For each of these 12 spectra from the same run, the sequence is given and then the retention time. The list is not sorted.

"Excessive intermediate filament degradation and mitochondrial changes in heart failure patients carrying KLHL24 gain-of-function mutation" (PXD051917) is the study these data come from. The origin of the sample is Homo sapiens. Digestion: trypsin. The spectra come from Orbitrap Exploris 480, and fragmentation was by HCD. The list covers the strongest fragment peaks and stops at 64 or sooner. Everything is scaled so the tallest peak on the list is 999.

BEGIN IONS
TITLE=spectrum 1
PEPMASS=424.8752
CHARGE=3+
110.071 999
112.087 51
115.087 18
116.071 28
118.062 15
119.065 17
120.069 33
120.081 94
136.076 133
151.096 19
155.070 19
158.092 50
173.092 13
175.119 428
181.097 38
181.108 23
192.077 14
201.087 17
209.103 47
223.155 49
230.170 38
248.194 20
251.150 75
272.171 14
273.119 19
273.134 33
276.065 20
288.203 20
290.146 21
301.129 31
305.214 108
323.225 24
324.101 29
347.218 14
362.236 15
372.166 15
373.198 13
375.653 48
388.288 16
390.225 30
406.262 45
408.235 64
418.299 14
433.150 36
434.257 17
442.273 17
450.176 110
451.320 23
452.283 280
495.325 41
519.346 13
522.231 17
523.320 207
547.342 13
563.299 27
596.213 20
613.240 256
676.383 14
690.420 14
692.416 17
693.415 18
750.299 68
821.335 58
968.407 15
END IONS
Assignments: {"y1 +R": 175.119, "y2 +D": 290.146, "y3 +C(cam)": 450.176, "y4 +Y": 613.240, "y5 +H": 750.299, "y5²⁺": 375.653, "y6 +A": 821.335, "b1 +(tmtpro)-F": 452.283, "b2 +A": 523.320, "y1-NH3": 158.092, "y2-NH3": 273.119, "y3-NH3": 433.150, "y4-NH3": 596.213, "a2": 495.325, "internal AH-CO": 181.108, "internal AH": 209.103, "internal HY-CO": 273.134, "internal C(cam)D": 276.065, "internal HY": 301.129, "internal YC(cam)": 324.101, "internal AHY": 372.166, "H immonium": 110.071, "R-NH3 immonium": 112.087, "F immonium": 120.081, "Y immonium": 136.076, "tag ion": 305.214}
Rank 1: (tmtpro)-FAHYC(cam)DR
Confidence in the match: confident
Retention time: 56.9 min

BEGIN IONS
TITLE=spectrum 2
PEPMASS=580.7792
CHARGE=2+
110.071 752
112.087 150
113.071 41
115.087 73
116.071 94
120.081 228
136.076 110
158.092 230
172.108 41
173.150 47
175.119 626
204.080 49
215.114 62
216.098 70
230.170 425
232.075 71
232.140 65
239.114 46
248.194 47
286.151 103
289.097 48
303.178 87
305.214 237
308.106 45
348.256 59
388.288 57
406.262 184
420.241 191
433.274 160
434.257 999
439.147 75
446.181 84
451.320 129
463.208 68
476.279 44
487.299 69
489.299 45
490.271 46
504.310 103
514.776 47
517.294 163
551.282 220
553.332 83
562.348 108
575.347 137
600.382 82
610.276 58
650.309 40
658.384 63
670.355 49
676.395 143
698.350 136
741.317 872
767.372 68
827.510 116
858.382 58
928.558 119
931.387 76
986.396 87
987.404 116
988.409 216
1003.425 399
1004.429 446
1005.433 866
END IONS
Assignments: {"y1 +R": 175.119, "y2 +G": 232.140, "y3 +A": 303.178, "y4 +C(cam)": 463.208, "y5 +F": 610.276, "y6 +M": 741.317, "b1 +(tmtpro)-D": 420.241, "b2 +M": 551.282, "b3 +F": 698.350, "b4 +C(cam)": 858.382, "y1-NH3": 158.092, "y2-NH3": 215.114, "y3-NH3": 286.151, "y4-NH3": 446.181, "a3": 670.355, "internal C(cam)AG": 289.097, "internal MFC(cam)": 439.147, "R-NH3 immonium": 112.087, "F immonium": 120.081, "tag ion": 305.214}
Rank 1: (tmtpro)-DMFC(cam)AGR
Confidence in the match: confident
Retention time: 70.6 min

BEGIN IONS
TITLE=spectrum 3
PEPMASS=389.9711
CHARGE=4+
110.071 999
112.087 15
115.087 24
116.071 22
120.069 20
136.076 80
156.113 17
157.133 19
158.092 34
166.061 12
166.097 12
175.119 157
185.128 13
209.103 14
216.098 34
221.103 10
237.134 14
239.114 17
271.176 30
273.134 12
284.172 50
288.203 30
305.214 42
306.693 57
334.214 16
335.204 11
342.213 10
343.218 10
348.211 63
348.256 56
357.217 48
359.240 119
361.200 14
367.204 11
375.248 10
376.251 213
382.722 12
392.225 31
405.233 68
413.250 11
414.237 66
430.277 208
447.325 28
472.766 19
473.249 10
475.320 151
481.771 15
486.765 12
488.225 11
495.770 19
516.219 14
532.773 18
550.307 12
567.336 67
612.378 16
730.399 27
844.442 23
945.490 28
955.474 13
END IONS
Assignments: {"y1 +R": 175.119, "y2 +L": 288.203, "y3 +A": 359.240, "y4 +A": 430.277, "y5 +H": 567.336, "y5²⁺": 284.172, "y6 +Y": 730.399, "y7 +N": 844.442, "y8 +T": 945.490, "y8²⁺": 473.249, "b1 +(tmtpro)-A": 376.251, "b2 +V": 475.320, "b3 +H": 612.378, "b3²⁺": 306.693, "b4²⁺ +T": 357.217, "b5²⁺ +N": 414.237, "b6²⁺ +Y": 495.770, "y1-NH3": 158.092, "y2-NH3": 271.176, "y3-NH3": 342.213, "y4-NH3": 413.250, "y5-NH3": 550.307, "y9-H2O²⁺": 532.773, "b4-H2O²⁺": 348.211, "b5-H2O²⁺": 405.233, "b6-H2O²⁺": 486.765, "a1": 348.256, "a2": 447.325, "internal AL-CO": 157.133, "internal AL": 185.128, "internal HA": 209.103, "internal TN": 216.098, "internal HT-H2O": 221.103, "internal VH": 237.134, "internal HT": 239.114, "internal HTNY": 516.219, "H immonium": 110.071, "R-NH3 immonium": 112.087, "Y immonium": 136.076, "tag ion": 305.214}
Rank 1: (tmtpro)-AVHTNYHAALR
Confidence in the match: confident
Retention time: 52.5 min

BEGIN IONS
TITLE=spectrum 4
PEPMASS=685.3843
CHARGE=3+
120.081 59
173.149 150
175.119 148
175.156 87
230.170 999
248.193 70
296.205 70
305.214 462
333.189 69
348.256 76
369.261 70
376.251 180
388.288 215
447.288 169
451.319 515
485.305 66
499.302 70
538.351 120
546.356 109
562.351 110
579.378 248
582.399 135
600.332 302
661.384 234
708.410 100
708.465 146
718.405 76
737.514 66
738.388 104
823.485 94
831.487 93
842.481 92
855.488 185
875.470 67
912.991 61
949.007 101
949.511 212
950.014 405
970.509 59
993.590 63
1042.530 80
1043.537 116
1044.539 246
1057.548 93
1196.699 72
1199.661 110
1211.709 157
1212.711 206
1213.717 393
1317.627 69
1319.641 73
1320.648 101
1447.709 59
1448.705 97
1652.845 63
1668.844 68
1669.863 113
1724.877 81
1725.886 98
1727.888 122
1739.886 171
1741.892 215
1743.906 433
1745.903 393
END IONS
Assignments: {"y1 +K(tmtpro)": 451.319, "y2 +Q": 579.378, "y4 +FE": 855.488, "y5 +D": 970.509, "y6 +S": 1057.548, "y8 +ME": 1317.627, "b1 +(tmtpro)-K(tmtpro)": 737.514, "b1²⁺": 369.261, "b3²⁺ +ME": 499.302, "b5 +SD": 1199.661, "b5²⁺": 600.332, "b7²⁺ +FE": 738.388, "y2-NH3": 562.351, "F immonium": 120.081, "tag ion": 305.214}
Rank 1: (tmtpro)-K(tmtpro)MESDFEQK(tmtpro)
Confidence in the match: confident
Retention time: 76.3 min

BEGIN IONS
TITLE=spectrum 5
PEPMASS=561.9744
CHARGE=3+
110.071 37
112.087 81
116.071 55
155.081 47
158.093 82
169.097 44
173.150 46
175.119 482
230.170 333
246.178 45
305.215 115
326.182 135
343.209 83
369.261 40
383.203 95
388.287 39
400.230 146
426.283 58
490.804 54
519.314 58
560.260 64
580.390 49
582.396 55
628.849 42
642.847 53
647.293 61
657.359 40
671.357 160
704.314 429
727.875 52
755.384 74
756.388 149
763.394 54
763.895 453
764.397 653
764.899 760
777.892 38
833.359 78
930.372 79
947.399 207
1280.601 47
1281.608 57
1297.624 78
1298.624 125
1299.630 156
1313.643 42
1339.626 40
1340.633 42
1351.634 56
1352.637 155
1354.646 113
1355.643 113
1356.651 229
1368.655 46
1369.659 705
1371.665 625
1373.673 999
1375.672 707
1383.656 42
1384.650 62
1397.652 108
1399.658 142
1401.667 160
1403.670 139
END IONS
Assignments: {"y1 +R": 175.119, "y3 +PA": 343.209, "y4 +G": 400.230, "y5 +C(cam)": 560.260, "y6 +S": 647.293, "y7 +G": 704.314, "y8 +E": 833.359, "y9 +N": 947.399, "b1²⁺ +(tmtpro)-K(tmtpro)": 369.261, "b2²⁺ +N": 426.283, "b3²⁺ +E": 490.804, "b4²⁺ +G": 519.314, "b6²⁺ +SC(cam)": 642.847, "b7²⁺ +G": 671.357, "y1-NH3": 158.093, "y3-NH3": 326.182, "y4-NH3": 383.203, "y9-NH3": 930.372, "R-NH3 immonium": 112.087, "tag ion": 305.215}
Rank 1: (tmtpro)-K(tmtpro)NEGSC(cam)GPAR
Confidence in the match: confident
Retention time: 44.0 min

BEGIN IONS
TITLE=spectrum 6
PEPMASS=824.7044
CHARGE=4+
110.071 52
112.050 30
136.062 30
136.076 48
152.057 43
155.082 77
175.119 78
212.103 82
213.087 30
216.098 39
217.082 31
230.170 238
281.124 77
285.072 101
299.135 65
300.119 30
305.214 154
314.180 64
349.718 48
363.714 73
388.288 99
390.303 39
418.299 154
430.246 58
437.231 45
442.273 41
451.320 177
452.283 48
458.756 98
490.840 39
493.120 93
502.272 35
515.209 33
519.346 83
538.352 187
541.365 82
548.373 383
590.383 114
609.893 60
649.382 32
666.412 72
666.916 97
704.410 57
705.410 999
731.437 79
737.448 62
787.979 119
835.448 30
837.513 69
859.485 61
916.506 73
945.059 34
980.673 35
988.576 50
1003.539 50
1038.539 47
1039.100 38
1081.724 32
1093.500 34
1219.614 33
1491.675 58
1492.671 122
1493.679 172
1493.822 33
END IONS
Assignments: {"y1 +K(tmtpro)": 451.320, "y2 +P": 548.373, "y3 +K(tmtpro)": 980.673, "y3²⁺": 490.840, "y4 +T": 1081.724, "y4²⁺": 541.365, "y5²⁺ +H": 609.893, "y6²⁺ +N": 666.916, "y7²⁺ +E": 731.437, "y8²⁺ +L": 787.979, "y9²⁺ +V": 837.513, "y11²⁺ +SQ": 945.059, "y12²⁺ +S": 988.576, "y13²⁺ +T": 1039.100, "b1 +(tmtpro)-L": 418.299, "b2 +T": 519.346, "b3 +A": 590.383, "b4 +D": 705.410, "b6 +PG": 859.485, "b7 +G": 916.506, "b8 +S": 1003.539, "b10 +SE": 1219.614, "a1": 390.303, "internal PG": 155.082, "internal PGG": 212.103, "internal DP": 213.087, "internal SQ": 216.098, "internal SE": 217.082, "internal PGGS": 299.135, "internal PGGSSE": 515.209, "H immonium": 110.071, "tag ion": 305.214}
Rank 1: (tmtpro)-LTADPGGSSETSSQVLENHTK(tmtpro)PK(tmtpro)
Confidence in the match: confident
Retention time: 78.8 min

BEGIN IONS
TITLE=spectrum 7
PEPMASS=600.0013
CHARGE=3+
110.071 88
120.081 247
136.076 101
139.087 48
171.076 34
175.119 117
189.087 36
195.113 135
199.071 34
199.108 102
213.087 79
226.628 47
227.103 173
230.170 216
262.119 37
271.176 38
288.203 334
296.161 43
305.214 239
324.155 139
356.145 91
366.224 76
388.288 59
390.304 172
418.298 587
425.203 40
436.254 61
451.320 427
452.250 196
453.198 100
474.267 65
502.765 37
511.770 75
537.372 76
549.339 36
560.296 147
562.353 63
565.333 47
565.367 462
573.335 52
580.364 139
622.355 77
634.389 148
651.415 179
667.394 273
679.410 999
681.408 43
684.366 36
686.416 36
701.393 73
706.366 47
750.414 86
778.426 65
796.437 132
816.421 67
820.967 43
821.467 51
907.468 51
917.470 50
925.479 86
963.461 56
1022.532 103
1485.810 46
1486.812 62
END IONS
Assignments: {"y1 +K(tmtpro)": 451.320, "y2 +E": 580.364, "y3 +S": 667.394, "y4 +E": 796.437, "y5 +E": 925.479, "y6 +P": 1022.532, "y6²⁺": 511.770, "y7²⁺ +P": 560.296, "b1 +(tmtpro)-L": 418.298, "b2 +F": 565.367, "b3 +N": 679.410, "y2-H2O": 562.353, "y4-H2O": 778.426, "y5-H2O": 907.468, "y6-H2O²⁺": 502.765, "a1": 390.304, "a2": 537.372, "a3": 651.415, "internal PP": 195.113, "internal PE-CO": 199.108, "internal PE": 227.103, "internal FN": 262.119, "internal PPE": 324.155, "internal PEE": 356.145, "internal PPEE": 453.198, "F immonium": 120.081, "tag ion": 305.214}
Rank 1: (tmtpro)-LFNPPEESEK(tmtpro)
Confidence in the match: confident
Looks chimeric with: (tmtpro)-M(ox)LGQMTDQVADLR, charge 3, m/z 599.98; its peaks: y1 175.119, y2 288.203, y4 474.267, b2 565.333, y5 573.335, b3 622.355, y6 701.393, b4 750.414, y7 816.421, y8 917.470
Retention time: 92.1 min

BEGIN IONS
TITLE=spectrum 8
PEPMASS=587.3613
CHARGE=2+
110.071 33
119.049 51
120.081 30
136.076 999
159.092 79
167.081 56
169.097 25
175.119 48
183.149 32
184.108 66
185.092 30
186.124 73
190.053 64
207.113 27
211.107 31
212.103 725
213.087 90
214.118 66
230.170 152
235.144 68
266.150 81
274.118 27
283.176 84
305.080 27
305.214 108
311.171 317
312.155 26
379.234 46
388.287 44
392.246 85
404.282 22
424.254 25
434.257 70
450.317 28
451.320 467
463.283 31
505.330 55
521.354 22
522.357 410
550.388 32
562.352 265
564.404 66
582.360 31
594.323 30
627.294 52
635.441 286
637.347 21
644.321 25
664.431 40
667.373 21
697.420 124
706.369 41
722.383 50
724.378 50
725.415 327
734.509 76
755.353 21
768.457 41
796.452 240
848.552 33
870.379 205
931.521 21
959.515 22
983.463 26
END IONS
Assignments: {"y1 +K(tmtpro)": 451.320, "y2 +A": 522.357, "y3 +L": 635.441, "y4 +V": 734.509, "y5 +N": 848.552, "y2-NH3": 505.330, "b2-H2O": 211.107, "internal VPN": 311.171, "internal PNVL": 424.254, "tag ion": 305.214}
Rank 1: (ac)-SVPNVLAK(tmtpro)
Confidence in the match: confident
Retention time: 96.9 min

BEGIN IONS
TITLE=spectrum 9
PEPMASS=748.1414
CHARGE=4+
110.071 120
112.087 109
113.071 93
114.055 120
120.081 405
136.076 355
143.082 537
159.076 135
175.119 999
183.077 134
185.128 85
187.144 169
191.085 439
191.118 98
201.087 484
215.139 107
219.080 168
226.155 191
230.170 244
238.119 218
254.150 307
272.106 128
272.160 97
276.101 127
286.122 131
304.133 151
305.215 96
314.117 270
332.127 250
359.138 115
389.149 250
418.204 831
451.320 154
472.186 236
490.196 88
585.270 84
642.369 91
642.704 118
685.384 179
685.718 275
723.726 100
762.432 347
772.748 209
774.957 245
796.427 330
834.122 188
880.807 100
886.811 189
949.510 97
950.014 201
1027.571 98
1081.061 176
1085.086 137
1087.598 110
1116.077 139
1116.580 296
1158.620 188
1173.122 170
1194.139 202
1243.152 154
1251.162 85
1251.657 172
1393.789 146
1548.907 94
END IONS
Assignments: {"y1 +R": 175.119, "y3 +QD": 418.204, "y10": 1548.907, "y10²⁺": 774.957, "y13³⁺ +YGR": 642.369, "y14²⁺ +E": 1027.571, "y14³⁺": 685.384, "y15²⁺ +D": 1085.086, "y15³⁺": 723.726, "y16²⁺ +F": 1158.620, "y16³⁺": 772.748, "y17²⁺ +A": 1194.139, "y17³⁺": 796.427, "y18³⁺ +L": 834.122, "y20³⁺ +GT": 886.811, "b1 +(ac)-A": 114.055, "b2 +S": 201.087, "b3 +M": 332.127, "b4 +G": 389.149, "b5 +T": 490.196, "b2-H2O": 183.077, "b3-H2O": 314.117, "b5-H2O": 472.186, "b6-H2O": 585.270, "a3": 304.133, "internal GT": 159.076, "internal LA": 185.128, "internal TL-CO": 187.144, "internal SM-CO": 191.085, "internal TL": 215.139, "internal SM": 219.080, "internal GTL-H2O": 254.150, "internal GTL": 272.160, "internal SMG": 276.101, "R-NH3 immonium": 112.087, "F immonium": 120.081, "Y immonium": 136.076, "tag ion": 305.215, "y13³⁺ isotope": 642.704, "y14³⁺ isotope": 685.718}
Rank 1: (ac)-ASMGTLAFDEYGRPFLIIK(tmtpro)DQDR
Confidence in the match: confident
Retention time: 127.8 min

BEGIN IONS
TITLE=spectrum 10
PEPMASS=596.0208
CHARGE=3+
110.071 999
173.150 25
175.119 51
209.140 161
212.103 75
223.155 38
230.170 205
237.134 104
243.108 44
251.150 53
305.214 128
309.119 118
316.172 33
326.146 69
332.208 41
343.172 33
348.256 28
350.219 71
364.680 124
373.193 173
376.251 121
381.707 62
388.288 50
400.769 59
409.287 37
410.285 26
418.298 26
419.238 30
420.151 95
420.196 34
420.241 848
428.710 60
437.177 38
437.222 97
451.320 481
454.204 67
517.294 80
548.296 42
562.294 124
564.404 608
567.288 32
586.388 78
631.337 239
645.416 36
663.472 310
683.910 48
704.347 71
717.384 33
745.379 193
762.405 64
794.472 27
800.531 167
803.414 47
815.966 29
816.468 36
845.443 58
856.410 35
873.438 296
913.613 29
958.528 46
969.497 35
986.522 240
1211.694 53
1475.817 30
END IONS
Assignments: {"y1 +K(tmtpro)": 451.320, "y2 +I": 564.404, "y3 +V": 663.472, "y4 +H": 800.531, "y4²⁺": 400.769, "y5 +L": 913.613, "y9²⁺": 683.910, "b1 +(tmtpro)-D": 420.241, "b2 +P": 517.294, "b3 +N": 631.337, "b4 +N": 745.379, "b5 +Q": 873.438, "b6 +L": 986.522, "b7²⁺ +H": 562.294, "b5-NH3": 856.410, "b6-NH3": 969.497, "a4": 717.384, "a5": 845.443, "a6": 958.528, "internal HV-CO": 209.140, "internal PN": 212.103, "internal LH-CO": 223.155, "internal HV": 237.134, "internal NQ": 243.108, "internal LH": 251.150, "internal PNN": 326.146, "internal LHV": 350.219, "internal PNNQ": 454.204, "internal PNNQL": 567.288, "internal PNNQLH": 704.347, "H immonium": 110.071, "tag ion": 305.214}
Rank 1: (tmtpro)-DPNNQLHVIK(tmtpro)
Confidence in the match: confident
Retention time: 75.9 min

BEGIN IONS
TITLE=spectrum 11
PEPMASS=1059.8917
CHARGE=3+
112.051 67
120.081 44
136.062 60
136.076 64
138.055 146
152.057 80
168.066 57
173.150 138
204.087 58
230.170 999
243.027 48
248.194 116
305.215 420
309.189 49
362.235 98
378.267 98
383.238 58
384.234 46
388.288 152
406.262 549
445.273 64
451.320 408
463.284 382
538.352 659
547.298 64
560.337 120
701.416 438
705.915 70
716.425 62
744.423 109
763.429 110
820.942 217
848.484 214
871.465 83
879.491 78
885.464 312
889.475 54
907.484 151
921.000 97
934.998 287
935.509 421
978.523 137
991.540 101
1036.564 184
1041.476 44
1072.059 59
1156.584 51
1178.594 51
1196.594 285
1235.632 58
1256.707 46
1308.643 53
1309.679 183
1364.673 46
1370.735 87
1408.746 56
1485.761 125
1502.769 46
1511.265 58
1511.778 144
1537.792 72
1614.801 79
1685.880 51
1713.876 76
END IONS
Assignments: {"y1 +K(tmtpro)": 451.320, "y2 +S": 538.352, "y3 +Y": 701.416, "y4 +F": 848.484, "y5 +S": 935.509, "y6 +T": 1036.564, "y7 +C(cam)": 1196.594, "y8 +I": 1309.679, "y9 +V": 1408.746, "y10 +E": 1537.792, "b1 +(tmtpro)-T": 406.262, "b2 +G": 463.284, "b3 +P": 560.337, "b5 +PS": 744.423, "b6 +Y": 907.484, "b7 +A": 978.523, "b8²⁺ +K(tmtpro)": 705.915, "b9²⁺ +D": 763.429, "b10²⁺ +D": 820.942, "b11²⁺ +E": 885.464, "b12²⁺ +V": 934.998, "b13²⁺ +I": 991.540, "y7-H2O": 1178.594, "b2-H2O": 445.273, "b6-H2O": 889.475, "b16-H2O²⁺": 1156.584, "a1": 378.267, "a5": 716.425, "a6": 879.491, "F immonium": 120.081, "Y immonium": 136.076, "tag ion": 305.215}
Rank 1: (tmtpro)-TGPPSYAK(tmtpro)DDEVIC(cam)TSFYSK(tmtpro)
Confidence in the match: confident
Retention time: 98.4 min

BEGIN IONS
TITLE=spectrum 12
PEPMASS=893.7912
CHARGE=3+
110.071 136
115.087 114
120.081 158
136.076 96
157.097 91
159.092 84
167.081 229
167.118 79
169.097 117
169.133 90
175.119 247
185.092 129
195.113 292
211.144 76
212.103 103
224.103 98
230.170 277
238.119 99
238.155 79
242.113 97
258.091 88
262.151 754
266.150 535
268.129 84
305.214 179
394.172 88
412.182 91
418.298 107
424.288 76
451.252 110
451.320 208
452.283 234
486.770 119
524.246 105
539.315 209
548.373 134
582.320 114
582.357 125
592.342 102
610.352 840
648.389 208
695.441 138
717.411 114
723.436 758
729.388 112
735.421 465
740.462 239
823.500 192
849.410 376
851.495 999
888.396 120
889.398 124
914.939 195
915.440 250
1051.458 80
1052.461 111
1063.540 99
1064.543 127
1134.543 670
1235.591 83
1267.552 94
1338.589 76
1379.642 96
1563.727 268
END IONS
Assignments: {"y1 +R": 175.119, "y2 +S": 262.151, "y4 +FD": 524.246, "y7 +PVE": 849.410, "y10 +PST": 1134.543, "y11 +T": 1235.591, "y13 +GS": 1379.642, "y15 +PS": 1563.727, "y18²⁺ +PPA": 914.939, "b1 +(tmtpro)-F": 452.283, "b2 +S": 539.315, "b3 +A": 610.352, "b4 +L": 723.436, "b5 +Q": 851.495, "b3-H2O": 592.342, "a1": 424.288, "a3": 582.357, "a4": 695.441, "a5": 823.500, "internal PS-CO": 157.097, "internal PS-H2O": 167.081, "internal PP-CO": 167.118, "internal PA": 169.097, "internal PS": 185.092, "internal PP": 195.113, "internal PSG-H2O": 224.103, "internal PSG": 242.113, "internal PPA": 266.150, "F immonium": 120.081, "tag ion": 305.214, "y18²⁺ isotope": 915.440}
Rank 1: (tmtpro)-FSALQPPAPSGSTPSTPVEFDSR
Confidence in the match: confident
Retention time: 104.4 min